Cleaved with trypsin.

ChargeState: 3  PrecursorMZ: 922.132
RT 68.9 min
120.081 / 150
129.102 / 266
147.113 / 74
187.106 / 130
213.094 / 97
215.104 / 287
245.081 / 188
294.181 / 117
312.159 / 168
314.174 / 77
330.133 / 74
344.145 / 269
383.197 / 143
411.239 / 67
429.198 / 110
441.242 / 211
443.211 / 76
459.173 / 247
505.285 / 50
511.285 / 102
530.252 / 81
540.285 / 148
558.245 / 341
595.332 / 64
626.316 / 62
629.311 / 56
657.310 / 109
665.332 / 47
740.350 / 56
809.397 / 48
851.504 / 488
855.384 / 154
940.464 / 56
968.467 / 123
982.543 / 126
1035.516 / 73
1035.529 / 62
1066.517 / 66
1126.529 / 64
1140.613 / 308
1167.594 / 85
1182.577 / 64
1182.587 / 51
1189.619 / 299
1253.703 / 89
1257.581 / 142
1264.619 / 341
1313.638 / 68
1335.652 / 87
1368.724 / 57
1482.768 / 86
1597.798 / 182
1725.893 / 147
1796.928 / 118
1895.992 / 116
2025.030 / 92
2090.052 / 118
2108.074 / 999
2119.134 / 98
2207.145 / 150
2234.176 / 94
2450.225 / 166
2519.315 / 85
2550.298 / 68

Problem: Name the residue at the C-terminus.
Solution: K, that is, lysine.

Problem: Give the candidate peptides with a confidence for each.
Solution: VDVDEVPDVAKN[Deamidated]NDISAMPTLVFFK
Probability: 90%
Other candidates: VDVDEVPDVAKNN[Deamidated]DISAMPTLVFFK (confidence 10%)
These differ only in where the modification sits.

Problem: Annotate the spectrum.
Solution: 147.113 = y1 | 294.181 = y2 | 851.504 = y7 | 982.543 = y8 | 1140.613 = y10 | 1253.703 = y11 | 1368.724 = y12 | 1482.768 = y13 | 1597.798 = y14 | 1725.893 = y15 | 1796.928 = y16 | 1895.992 = y17 | 2108.074 = y19 | 2207.145 = y20 | 2550.298 = y23 | 215.104 = b2 | 314.174 = b3 | 429.198 = b4 | 558.245 = b5 | 657.310 = b6 | 968.467 = b9 | 1167.594 = b11 | 129.102 = y1-H2O | 2090.052 = y19-H2O | 1264.619 = b12-H2O | 187.106 = a2 | 629.311 = a6 | 940.464 = a9 | 344.145 = VDE internal | 443.211 = VDEV internal | 459.173 = DVDE internal | 511.285 = PDVAK internal | 626.316 = PDVAKN[Deamidated] internal | 120.081 = imm F